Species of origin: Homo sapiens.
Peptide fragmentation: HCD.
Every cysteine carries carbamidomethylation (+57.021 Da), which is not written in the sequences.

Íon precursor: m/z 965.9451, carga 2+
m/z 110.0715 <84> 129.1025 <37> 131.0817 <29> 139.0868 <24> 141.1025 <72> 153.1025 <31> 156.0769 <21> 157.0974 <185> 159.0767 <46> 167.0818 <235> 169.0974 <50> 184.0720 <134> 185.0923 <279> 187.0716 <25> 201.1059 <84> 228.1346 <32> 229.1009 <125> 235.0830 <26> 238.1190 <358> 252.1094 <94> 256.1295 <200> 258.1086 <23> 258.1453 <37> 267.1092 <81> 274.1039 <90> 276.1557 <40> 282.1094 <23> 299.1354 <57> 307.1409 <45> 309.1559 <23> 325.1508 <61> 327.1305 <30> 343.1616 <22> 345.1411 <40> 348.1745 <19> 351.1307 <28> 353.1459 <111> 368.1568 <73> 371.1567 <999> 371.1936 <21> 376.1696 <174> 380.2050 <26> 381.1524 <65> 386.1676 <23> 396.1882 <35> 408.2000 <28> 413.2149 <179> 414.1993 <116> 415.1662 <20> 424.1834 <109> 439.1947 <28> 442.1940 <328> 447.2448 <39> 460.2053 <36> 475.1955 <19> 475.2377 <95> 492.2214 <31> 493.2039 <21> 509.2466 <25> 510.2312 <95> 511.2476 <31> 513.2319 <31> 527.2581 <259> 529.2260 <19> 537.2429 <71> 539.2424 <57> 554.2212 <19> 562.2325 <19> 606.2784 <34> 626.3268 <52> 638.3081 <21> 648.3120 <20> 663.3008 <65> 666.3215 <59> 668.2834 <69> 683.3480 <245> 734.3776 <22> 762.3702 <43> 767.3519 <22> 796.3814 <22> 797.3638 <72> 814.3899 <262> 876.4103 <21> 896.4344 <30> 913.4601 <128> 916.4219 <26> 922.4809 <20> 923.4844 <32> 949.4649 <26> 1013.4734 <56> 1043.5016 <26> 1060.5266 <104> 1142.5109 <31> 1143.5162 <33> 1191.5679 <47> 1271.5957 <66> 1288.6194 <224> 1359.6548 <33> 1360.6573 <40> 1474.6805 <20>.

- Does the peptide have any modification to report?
  Yes. Modification list: carbamylation on the N-terminus.

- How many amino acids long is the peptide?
  18 residues long.

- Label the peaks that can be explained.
  276.1557: y(2)
413.2149: y(3)
527.2581: y(4)
626.3268: y(5)
683.3480: y(6)
814.3899: y(7)
913.4601: y(8)
1060.5266: y(9)
1191.5679: y(10)
1288.6194: y(11)
1359.6548: y(12)
1474.6805: y(13)
299.1354: b(3)
386.1676: b(4)
129.1025: y(1)-18
258.1453: y(2)-18
396.1882: y(3)-17
509.2466: y(4)-18
510.2312: y(4)-17
666.3215: y(6)-17
796.3814: y(7)-18
797.3638: y(7)-17
896.4344: y(8)-17
1043.5016: y(9)-17
1271.5957: y(11)-17
184.0720: b(2)-18
368.1568: b(4)-18
439.1947: b(5)-18
554.2212: b(6)-18
238.1190: internal APS-18
256.1295: internal APS
258.1086: internal ADA
274.1039: internal SAD
345.1411: internal SADA
371.1567: internal PSAD
376.1696: internal PMF
381.1524: internal NHE
408.2000: internal GVNH
415.1662: internal DAPM
442.1940: internal PSADA
475.2377: internal PMFV
606.2784: internal PMFVM
663.3008: internal PMFVMG
110.0715: immonium H
1360.6573: y(12)+i

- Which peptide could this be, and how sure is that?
  1. [Carbamyl]-SAPSADAPMFVMGVNHEK - secure, 99%

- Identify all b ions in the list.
  b3 and b4.

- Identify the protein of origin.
  Glyceraldehyde-3-phosphate dehydrogenase (GAPDH, P04406), residues 122 to 139.

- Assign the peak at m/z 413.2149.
  m/z 413.2149 corresponds to y(3), i.e. the last 3 residues (HEK), charge 1+.